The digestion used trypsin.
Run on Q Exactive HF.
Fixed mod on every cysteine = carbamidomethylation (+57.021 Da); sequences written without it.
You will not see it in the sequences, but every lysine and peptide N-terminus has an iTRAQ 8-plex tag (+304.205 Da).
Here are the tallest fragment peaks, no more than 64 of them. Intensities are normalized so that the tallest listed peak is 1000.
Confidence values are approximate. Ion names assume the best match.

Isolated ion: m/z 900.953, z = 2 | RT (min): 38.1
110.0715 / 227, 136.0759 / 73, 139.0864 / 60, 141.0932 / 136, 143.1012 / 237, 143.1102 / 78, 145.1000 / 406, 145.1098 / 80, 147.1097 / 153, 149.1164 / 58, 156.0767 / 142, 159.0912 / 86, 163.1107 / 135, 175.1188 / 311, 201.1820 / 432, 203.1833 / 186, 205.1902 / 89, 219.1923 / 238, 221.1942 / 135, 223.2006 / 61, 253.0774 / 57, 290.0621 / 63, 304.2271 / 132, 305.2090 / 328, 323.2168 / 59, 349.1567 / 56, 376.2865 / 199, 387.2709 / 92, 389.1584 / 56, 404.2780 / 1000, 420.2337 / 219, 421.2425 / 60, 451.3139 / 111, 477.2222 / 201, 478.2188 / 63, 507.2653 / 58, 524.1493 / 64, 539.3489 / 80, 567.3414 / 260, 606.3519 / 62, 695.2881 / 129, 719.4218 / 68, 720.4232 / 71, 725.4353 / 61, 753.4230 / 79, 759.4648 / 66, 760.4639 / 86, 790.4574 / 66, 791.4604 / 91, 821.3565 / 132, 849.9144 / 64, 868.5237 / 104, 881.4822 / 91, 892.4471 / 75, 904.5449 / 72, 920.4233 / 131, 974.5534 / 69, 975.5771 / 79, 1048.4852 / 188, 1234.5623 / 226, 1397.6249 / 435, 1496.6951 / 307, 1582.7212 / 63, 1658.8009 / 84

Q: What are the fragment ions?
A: Y immonium = 136.0759, W immonium = 159.0912, y1 = 175.1188, a1 = 376.2865, y3-NH3 = 389.1584, b1 = 404.2780, y4 = 477.2222, a2 = 539.3489, b2 = 567.3414, a3 = 725.4353, b3 = 753.4230, y7 = 821.3565, b4 = 881.4822, p-NH3(2+) = 892.4471, y8 = 920.4233, y9 = 1048.4852, y10 = 1234.5623, y11 = 1397.6249

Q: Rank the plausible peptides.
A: VYWQVNTEACAR
Confidence in the match: 0.99

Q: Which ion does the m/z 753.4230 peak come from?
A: m/z 753.4230 is assigned as b3, that is, the first 3 residues (VYW), charge 1+.

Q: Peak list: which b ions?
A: b1, b2, b3 and b4.

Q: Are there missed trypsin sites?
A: Zero.